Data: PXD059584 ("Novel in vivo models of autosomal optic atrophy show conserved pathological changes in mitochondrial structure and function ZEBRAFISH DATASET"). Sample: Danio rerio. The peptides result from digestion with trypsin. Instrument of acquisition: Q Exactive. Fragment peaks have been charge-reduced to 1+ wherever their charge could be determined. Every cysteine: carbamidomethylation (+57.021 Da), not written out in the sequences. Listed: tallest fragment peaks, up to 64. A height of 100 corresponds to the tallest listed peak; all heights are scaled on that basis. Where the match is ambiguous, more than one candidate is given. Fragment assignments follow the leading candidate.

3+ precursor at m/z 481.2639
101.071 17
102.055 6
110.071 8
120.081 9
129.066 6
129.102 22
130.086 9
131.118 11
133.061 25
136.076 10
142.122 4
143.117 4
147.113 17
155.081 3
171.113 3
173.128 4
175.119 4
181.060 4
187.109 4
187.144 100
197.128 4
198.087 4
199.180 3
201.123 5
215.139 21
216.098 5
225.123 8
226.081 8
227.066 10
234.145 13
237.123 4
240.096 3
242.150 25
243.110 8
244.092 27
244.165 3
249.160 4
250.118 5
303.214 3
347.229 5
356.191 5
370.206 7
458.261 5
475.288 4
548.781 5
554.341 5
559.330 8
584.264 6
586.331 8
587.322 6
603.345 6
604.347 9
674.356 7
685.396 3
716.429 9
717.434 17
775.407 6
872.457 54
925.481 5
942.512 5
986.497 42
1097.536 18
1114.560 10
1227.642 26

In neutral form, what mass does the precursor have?
Computed: 1440.770 Da. Method: (m/z − 1.00728) × 3.

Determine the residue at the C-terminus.
That is lysine (K).

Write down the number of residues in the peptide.
Length: 12 residues.

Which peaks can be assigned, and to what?
147.113 (y1 +K), 303.214 (y2 +R), 559.330 (y4 +QQ), 674.356 (y5 +D), 775.407 (y6 +T), 872.457 (y7 +P), 986.497 (y8 +N), 1114.560 (y9 +Q), 1227.642 (y10 +I), 215.139 (b2 +TI), 129.102 (y1-H2O), 130.086 (y1-NH3), 1097.536 (y9-NH3), 548.781 (y9-H2O²⁺), 197.128 (b2-H2O), 187.144 (a2), 216.098 (internal DQ-CO), 242.150 (internal IQ), 243.110 (internal QN), 244.092 (internal DQ), 356.191 (internal IQN), 101.071 (Q immonium)

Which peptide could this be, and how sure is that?
TIIQNPTDQQRK (almost certain)

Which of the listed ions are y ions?
y1, y2, y4, y5, y6, y7, y8, y9 and y10.

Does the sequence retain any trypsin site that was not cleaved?
1 left uncut: after R11.

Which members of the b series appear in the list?
b2.